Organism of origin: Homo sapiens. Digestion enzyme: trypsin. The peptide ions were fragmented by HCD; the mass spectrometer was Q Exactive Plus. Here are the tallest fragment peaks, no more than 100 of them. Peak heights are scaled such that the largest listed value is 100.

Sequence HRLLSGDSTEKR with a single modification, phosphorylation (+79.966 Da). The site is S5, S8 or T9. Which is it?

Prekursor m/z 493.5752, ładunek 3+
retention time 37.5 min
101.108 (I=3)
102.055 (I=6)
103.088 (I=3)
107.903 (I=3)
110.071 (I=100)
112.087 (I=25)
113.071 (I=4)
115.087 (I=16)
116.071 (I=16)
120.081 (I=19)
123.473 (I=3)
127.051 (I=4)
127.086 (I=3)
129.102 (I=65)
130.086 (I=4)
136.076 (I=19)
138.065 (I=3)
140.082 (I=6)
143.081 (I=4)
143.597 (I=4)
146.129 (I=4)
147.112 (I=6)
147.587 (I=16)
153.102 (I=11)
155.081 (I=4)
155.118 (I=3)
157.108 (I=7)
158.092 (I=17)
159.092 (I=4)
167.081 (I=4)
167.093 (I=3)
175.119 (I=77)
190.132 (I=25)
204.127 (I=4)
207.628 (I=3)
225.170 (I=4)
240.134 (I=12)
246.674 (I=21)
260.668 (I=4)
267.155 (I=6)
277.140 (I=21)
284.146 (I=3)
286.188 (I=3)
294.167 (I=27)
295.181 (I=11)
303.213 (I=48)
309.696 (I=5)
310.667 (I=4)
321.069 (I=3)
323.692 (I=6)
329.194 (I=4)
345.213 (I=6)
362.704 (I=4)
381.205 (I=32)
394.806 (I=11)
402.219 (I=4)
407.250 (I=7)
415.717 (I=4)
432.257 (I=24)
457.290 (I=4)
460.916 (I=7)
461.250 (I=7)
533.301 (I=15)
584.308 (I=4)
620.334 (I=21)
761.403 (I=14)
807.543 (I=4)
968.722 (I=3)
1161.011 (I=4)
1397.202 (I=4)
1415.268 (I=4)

y5++ at 310.667 and y5 at 620.334 can be matched with the modification on S5, but not with it on S8. Placement on S5 fits y4++ at 267.155, y4 at 533.301 and y5 at 620.334; placement on T9 does not. Assigned site S5: HRLLS[Phospho]GDSTEKR.

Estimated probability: 99%
Ion assignments:
- 175.119: y1
- 303.213: y2
- 432.257: y3
- 533.301: y4
- 267.155: y4++
- 620.334: y5
- 310.667: y5++
- 294.167: b2
- 147.587: b2++
- 407.250: b3
- 204.127: b3++
- 260.668: b4++
- 157.108: y1-H2O
- 158.092: y1-NH3
- 286.188: y2-NH3
- 143.597: y2-NH3++
- 207.628: y3-H2O++
- 277.140: b2-NH3
- 295.181: b5-H3PO4++
- 323.692: b6-H3PO4++
- 761.403: b7-H3PO4
- 381.205: b7-H3PO4++
- 460.916: prec-H3PO4+++
- 101.108: Imm-K
- 102.055: Imm-E
- 110.071: Imm-H
- 112.087: Imm-R-NH3
- 461.250: prec-H3PO4+++ iso1